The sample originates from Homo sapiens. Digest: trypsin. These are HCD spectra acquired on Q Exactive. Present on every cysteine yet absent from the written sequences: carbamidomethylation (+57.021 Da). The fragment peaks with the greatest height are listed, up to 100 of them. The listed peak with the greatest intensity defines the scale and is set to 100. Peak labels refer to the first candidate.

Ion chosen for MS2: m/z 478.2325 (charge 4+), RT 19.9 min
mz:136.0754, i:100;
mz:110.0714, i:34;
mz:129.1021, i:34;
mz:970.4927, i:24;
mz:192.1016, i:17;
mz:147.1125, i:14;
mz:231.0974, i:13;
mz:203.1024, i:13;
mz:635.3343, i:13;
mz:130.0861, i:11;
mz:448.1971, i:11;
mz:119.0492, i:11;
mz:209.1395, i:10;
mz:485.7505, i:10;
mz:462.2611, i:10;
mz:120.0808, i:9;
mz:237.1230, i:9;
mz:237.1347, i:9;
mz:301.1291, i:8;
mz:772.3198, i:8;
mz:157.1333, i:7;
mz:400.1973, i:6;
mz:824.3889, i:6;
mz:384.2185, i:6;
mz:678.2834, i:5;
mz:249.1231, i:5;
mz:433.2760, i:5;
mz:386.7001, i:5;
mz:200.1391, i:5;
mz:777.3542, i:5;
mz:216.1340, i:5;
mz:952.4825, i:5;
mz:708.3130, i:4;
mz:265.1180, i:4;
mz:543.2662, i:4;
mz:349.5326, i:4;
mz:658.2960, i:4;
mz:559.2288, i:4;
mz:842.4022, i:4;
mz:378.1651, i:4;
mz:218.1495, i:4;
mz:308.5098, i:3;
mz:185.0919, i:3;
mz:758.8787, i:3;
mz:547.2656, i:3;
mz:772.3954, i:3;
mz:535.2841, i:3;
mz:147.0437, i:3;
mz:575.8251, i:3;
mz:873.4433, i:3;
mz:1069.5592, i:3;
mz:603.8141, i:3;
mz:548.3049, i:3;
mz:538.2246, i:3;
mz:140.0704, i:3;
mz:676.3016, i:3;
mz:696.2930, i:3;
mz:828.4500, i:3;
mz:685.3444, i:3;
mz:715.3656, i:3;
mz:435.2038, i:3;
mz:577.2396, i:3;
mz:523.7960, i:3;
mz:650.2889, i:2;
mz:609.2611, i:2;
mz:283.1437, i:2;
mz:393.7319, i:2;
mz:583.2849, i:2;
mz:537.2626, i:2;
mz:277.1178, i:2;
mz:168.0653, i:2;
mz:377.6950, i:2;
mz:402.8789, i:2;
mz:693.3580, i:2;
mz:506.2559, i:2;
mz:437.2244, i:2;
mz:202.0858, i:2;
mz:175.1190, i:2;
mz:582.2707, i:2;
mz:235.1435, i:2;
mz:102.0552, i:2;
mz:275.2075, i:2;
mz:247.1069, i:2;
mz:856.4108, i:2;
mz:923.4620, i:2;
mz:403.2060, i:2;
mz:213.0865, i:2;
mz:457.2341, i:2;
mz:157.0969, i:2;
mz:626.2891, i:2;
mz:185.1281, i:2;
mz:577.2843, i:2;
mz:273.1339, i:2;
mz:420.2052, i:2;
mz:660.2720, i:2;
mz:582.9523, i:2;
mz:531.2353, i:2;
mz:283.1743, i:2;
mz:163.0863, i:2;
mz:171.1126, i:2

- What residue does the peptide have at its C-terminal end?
  K = lysine.

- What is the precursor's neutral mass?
  In daltons, 1908.901, from (m/z − 1.00728) × 4.

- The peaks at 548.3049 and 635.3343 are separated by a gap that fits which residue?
  The gap comes to 87.0294. The residue that fits is serine (S), residue mass 87.0320.

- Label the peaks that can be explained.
  - Y immonium, 136.08
- H immonium, 110.07
- y1-H2O, 129.10
- y9, 970.49
- y1, 147.11
- internal-TE, 231.10
- internal-TE-CO, 203.10
- y6, 635.33
- y1-NH3, 130.09
- internal-FYH, 448.20
- internal-HV-CO, 209.14
- y9^2+, 485.75
- F immonium, 120.08
- a2, 237.12
- internal-HV, 237.13
- internal-YH, 301.13
- internal-YHV, 400.20
- internal-EF-CO, 249.12
- y4, 433.28
- y7^2+, 386.70
- internal-SK, 216.13
- y9-H2O, 952.48
- b2, 265.12
- internal-TEF, 378.17
- y13^2+, 758.88
- internal-FYHV, 547.27
- y7, 772.40
- y10^2+, 535.28
- y8, 873.44
- y10, 1069.56
- y11^2+, 603.81
- y5, 548.30
- internal-PTHSD, 538.22
- y12^2+, 685.34
- internal-EFYH, 577.24
- internal-PTHSDA, 609.26
- y15^3+ isotope, 583.28
- internal-EF, 277.12
- y7-H2O^2+, 377.70
- y11^3+, 402.88
- y13^3+, 506.26
- y8^2+, 437.22
- E immonium, 102.06
- y2, 275.21
- b2-H2O, 247.11
- y8-NH3, 856.41
- internal-TE-H2O, 213.09
- y12^3+, 457.23
- internal-YH-CO, 273.13
- y15^3+, 582.95

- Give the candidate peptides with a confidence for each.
  1) YTEFYHVPTHSDASKK - 99%

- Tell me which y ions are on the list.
  y1, y2, y4, y5, y6, y7, y8, y9, y10, y11, y12, y13 and y15.

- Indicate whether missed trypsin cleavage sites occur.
  1 missed: after K15.

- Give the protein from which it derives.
  PDZ and LIM domain protein 5 (PDLIM5, Q96HC4), residues 247 to 262.

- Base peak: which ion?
  At m/z 136.0754 the ion is Y immonium, which denotes the immonium ion of tyrosine.